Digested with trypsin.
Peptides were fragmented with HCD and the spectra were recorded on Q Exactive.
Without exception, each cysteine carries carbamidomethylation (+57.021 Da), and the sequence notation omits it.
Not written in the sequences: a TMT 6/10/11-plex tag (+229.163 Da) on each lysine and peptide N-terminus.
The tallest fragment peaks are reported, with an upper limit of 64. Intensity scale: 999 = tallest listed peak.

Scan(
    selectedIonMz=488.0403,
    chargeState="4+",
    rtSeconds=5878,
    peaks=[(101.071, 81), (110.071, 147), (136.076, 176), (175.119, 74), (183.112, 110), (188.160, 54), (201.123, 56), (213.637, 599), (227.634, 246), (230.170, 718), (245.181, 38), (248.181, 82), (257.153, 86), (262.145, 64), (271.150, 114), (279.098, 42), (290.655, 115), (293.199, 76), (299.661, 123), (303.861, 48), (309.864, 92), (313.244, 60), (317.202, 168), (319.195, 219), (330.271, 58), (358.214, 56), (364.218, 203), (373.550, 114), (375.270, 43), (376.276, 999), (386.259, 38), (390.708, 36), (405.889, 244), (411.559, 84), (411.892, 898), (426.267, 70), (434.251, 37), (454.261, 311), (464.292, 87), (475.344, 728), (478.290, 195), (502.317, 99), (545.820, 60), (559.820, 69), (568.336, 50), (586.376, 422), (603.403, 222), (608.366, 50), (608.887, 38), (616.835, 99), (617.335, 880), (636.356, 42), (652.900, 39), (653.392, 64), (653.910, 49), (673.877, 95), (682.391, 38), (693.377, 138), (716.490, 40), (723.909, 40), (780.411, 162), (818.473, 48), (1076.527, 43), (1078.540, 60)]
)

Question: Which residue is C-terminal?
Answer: Lysine (K).

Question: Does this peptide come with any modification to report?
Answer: No, there is none to report.

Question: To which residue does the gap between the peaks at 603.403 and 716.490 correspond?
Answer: They sit 113.087 apart, and that matches leucine or isoleucine (L/I) (residue mass 113.084).

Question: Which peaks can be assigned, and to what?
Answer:
  376.276 y1 +K
  475.344 y2 +V
  603.403 y3 +Q
  716.490 y4 +L
  317.202 b1 +S
  454.261 b2 +H
  227.634 b2++
  271.150 b3++ +S
  299.661 b4++ +G
  478.290 b5++ +K
  319.195 b5+++
  559.820 b6++ +Y
  373.550 b6+++
  617.335 b7++ +D
  411.892 b7+++
  673.877 b8++ +L
  586.376 y3-NH3
  262.145 b3-H2O++
  290.655 b4-H2O++
  426.267 a2
  279.098 int(YD)
  502.317 int(SGK)
  636.356 int(KYD)
  693.377 int(GKYD)
  101.071 Imm-Q
  110.071 Imm-H
  136.076 Imm-Y
  230.170 cleaved tag

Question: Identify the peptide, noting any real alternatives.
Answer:
1. SHSGKYDLQVK, high

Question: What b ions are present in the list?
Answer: b1, b2, b3, b4, b5, b6, b7 and b8.

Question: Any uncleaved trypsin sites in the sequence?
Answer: The chain stayed uncut after K5, which makes 1.

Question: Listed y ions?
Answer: y1, y2, y3 and y4.

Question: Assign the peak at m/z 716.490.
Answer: m/z 716.490, ion y4, the last 4 residues (LQVK), charge 1+.